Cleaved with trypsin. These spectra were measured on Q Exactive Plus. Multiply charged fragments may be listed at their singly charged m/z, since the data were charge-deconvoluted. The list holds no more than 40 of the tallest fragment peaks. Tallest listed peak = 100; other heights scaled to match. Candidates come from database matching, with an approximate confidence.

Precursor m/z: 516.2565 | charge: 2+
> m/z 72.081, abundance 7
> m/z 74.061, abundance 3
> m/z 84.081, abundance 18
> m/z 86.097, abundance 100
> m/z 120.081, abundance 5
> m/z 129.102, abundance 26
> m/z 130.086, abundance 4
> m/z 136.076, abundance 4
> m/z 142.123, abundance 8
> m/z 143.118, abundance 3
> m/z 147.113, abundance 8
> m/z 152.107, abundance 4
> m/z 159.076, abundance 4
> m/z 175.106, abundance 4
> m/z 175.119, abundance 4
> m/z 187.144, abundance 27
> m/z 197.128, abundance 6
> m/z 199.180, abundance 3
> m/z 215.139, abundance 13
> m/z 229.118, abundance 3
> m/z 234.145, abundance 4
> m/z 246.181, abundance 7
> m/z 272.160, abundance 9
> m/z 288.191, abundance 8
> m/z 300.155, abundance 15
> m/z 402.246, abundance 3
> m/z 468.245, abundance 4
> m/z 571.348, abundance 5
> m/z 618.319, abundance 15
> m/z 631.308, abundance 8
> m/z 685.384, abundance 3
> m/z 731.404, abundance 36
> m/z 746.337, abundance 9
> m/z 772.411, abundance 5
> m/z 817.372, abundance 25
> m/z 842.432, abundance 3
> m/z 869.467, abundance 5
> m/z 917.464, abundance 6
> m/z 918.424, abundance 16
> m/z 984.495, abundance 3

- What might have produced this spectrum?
  LTADYSFSK - very strong

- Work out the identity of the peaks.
  74.061 = immonium T; 84.081 = immonium K-NH3; 86.097 = immonium L/I; 120.081 = immonium F; 129.102 = y1-H2O; 130.086 = y1-NH3; 136.076 = immonium Y; 147.113 = y1; 187.144 = a2; 197.128 = b2-H2O; 215.139 = b2; 234.145 = y2; 468.245 = y4; 631.308 = y5; 746.337 = y6; 817.372 = y7; 918.424 = y8

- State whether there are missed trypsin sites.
  Count: 0.

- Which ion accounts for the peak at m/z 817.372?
  m/z 817.372, ion y7, the last 7 residues (ADYSFSK), charge 1+.